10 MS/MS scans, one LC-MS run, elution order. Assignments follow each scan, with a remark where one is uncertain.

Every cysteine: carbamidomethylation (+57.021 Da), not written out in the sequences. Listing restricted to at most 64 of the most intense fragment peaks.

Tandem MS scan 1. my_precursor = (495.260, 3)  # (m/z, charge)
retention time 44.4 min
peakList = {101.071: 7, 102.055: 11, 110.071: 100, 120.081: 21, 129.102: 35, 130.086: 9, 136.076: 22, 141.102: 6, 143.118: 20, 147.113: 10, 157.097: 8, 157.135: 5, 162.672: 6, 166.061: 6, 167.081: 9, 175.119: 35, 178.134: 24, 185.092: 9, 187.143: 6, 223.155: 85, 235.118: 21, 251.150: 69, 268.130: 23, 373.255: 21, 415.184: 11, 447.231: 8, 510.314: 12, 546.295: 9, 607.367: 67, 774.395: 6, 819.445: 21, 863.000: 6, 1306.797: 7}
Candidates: {"HLPSTEPDPHVVR": "probable, 95%"}
Fragment matches: {"102.055": "imm E", "110.071": "imm H", "157.097": "PS-CO internal", "167.081": "PS-H2O internal", "175.119": "y1", "185.092": "PS internal", "223.155": "a2", "235.118": "PH internal", "251.150": "b2", "373.255": "y3", "415.184": "PSTE internal", "510.314": "y4", "607.367": "y5", "819.445": "y7"}

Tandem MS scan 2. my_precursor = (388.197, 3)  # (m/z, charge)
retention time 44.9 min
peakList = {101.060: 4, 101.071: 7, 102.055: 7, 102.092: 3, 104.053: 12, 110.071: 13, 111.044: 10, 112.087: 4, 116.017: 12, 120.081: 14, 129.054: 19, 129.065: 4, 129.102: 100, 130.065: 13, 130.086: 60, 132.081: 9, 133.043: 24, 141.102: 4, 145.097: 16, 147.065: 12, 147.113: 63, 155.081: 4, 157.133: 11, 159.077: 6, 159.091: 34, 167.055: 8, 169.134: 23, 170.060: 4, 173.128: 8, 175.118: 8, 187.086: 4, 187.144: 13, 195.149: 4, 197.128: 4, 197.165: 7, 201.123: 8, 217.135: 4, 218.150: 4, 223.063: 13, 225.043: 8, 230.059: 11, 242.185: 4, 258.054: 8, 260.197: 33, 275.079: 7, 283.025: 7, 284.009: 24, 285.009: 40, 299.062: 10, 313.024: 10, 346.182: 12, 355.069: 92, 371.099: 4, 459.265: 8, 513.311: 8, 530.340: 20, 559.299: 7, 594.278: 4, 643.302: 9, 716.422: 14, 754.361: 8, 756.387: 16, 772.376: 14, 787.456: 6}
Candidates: {"CNTAWNRLK": "probable, 95%"}
Fragment matches: {"112.087": "imm R-NH3", "129.102": "y1-H2O", "130.086": "y1-NH3", "133.043": "a1", "147.113": "y1", "159.091": "imm W", "242.185": "y2-H2O", "258.054": "b2-NH3", "260.197": "y2", "275.079": "b2", "513.311": "y4-NH3", "530.340": "y4", "716.422": "y5", "787.456": "y6"}

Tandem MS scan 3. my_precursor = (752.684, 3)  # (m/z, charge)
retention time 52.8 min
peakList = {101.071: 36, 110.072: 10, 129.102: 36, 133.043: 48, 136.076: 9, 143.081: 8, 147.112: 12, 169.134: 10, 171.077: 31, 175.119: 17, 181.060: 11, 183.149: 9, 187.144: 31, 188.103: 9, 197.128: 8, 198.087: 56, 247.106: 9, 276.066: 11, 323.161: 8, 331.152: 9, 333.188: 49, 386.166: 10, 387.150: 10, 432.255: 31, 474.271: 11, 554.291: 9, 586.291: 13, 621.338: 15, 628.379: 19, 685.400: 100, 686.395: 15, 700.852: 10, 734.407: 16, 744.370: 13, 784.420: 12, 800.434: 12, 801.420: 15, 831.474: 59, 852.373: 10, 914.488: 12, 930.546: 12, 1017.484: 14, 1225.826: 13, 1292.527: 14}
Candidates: unidentified

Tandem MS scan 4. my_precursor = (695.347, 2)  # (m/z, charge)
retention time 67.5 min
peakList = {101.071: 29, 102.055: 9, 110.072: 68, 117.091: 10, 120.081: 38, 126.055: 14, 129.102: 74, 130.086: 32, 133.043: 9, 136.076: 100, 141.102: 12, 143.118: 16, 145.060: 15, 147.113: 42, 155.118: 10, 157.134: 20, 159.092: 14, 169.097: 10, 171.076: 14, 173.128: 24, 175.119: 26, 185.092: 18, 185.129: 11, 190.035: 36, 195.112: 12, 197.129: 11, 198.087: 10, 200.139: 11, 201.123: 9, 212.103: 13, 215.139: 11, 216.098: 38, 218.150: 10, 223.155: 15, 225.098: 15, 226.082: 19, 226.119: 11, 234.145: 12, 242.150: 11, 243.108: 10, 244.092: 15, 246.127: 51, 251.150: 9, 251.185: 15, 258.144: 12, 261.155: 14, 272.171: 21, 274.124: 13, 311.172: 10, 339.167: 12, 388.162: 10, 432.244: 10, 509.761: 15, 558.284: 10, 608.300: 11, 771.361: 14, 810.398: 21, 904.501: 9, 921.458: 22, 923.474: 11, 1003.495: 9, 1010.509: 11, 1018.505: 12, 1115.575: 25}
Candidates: none found

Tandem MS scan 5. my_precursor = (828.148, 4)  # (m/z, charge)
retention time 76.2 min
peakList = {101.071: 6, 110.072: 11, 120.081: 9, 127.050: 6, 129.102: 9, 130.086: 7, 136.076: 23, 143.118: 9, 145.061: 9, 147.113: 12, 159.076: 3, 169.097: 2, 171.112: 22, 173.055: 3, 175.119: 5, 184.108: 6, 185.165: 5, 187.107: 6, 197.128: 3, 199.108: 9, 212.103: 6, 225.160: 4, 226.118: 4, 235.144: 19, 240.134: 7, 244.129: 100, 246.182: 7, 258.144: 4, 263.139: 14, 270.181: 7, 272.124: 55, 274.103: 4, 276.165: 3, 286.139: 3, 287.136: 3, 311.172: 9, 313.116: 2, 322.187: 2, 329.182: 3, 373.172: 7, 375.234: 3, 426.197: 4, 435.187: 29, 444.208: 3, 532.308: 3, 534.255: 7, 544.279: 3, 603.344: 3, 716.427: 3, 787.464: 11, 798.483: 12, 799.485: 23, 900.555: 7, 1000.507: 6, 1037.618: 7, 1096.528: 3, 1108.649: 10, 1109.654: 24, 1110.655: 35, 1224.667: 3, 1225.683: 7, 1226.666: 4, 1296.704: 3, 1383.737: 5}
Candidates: unidentified

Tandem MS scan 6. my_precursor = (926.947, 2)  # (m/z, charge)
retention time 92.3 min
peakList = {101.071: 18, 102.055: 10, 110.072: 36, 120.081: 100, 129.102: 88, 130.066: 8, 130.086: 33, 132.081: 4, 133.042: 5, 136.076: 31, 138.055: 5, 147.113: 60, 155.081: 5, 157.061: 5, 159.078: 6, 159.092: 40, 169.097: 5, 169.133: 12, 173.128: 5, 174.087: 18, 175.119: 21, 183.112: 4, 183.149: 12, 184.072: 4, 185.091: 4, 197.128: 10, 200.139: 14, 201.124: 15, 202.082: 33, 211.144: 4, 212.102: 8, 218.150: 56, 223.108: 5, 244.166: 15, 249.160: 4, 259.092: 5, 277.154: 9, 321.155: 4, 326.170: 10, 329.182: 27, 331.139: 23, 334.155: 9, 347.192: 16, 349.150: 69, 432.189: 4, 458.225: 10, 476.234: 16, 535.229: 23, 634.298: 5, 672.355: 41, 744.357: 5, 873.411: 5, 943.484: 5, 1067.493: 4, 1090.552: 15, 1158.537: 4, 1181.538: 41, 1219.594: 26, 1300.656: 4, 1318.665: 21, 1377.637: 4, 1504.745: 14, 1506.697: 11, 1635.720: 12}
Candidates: {"KLALSRCETCGTEEAK": "probable, 90%"}
Fragment matches: {"102.055": "imm E", "129.102": "y1-H2O", "130.086": "y1-NH3", "133.042": "imm C(cam)", "147.113": "y1", "200.139": "y2-H2O", "201.124": "y2-NH3", "218.150": "y2", "329.182": "y3-H2O", "347.192": "y3", "458.225": "y4-H2O", "476.234": "y4", "634.298": "y6", "1219.594": "b10", "1506.697": "b13"}

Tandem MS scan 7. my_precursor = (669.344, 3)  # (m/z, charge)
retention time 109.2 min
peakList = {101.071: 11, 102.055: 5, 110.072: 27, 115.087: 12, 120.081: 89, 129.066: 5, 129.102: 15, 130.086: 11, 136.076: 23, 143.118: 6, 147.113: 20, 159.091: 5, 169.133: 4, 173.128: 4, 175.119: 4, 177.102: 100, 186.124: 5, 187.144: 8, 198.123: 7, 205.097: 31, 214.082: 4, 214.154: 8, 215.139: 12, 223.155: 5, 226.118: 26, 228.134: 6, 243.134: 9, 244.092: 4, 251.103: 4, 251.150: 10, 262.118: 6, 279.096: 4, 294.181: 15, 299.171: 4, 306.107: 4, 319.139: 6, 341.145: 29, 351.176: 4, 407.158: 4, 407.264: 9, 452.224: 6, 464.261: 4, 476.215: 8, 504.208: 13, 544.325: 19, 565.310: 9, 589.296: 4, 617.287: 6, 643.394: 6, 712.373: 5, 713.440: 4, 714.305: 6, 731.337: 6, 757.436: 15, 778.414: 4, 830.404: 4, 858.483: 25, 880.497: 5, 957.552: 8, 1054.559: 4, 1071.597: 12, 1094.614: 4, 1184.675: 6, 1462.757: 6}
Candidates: unknown

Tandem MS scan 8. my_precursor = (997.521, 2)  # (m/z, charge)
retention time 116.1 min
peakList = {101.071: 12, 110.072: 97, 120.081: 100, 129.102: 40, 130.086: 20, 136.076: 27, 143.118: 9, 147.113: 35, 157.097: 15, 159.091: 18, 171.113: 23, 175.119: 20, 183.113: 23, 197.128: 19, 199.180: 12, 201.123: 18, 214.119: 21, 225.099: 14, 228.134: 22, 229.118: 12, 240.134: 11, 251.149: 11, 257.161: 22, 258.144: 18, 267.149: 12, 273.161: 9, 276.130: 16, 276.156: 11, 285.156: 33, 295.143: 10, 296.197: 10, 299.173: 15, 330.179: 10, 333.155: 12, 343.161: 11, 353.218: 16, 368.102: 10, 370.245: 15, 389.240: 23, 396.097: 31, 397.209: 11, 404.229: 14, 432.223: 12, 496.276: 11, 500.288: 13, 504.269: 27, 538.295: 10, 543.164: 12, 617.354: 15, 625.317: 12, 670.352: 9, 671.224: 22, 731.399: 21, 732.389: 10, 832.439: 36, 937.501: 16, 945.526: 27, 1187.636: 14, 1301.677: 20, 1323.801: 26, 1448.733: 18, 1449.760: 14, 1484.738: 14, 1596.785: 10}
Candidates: no reliable match

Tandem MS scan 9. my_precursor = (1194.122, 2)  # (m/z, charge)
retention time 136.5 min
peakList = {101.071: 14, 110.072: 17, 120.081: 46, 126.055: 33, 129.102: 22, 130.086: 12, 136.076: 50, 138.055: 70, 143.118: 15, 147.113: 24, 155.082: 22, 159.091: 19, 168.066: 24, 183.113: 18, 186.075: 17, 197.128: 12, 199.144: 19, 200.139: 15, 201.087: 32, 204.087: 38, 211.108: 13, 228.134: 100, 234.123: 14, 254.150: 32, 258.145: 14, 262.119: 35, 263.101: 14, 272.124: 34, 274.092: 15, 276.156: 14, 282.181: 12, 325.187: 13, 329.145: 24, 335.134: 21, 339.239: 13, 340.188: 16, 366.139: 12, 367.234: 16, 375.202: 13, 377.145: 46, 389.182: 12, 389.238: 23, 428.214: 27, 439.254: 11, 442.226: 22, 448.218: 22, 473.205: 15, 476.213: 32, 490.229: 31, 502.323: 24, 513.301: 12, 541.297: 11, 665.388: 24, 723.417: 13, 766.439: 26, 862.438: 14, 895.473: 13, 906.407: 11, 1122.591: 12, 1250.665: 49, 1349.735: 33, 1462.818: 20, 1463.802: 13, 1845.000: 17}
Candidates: no peptide assigned

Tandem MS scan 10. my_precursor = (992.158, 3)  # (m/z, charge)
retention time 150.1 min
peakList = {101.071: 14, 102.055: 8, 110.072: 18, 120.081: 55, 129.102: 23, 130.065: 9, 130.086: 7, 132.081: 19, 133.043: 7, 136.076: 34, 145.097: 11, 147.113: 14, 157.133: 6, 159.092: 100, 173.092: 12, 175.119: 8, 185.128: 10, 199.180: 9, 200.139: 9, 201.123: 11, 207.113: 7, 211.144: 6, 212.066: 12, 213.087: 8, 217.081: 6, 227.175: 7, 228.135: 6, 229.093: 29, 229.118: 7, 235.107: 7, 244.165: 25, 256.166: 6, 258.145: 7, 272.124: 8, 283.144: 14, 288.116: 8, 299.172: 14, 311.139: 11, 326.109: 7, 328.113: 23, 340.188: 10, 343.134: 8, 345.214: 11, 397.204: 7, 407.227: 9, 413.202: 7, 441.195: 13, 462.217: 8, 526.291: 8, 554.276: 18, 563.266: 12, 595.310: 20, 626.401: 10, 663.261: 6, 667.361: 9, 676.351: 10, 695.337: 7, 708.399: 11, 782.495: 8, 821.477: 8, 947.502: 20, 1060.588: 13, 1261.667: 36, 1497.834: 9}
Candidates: none found

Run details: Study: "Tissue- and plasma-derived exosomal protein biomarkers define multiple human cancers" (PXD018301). Species in the dataset: Homo sapiens and Mus musculus. Sample conditions: strain: Pan02 (pancreatic cancer cell line); material: exosomes from cell culture supernatant; extract: sequential ultracentrifugation, tryptic digest. The enzyme used for digestion was trypsin. The technique used to fragment the peptides was HCD.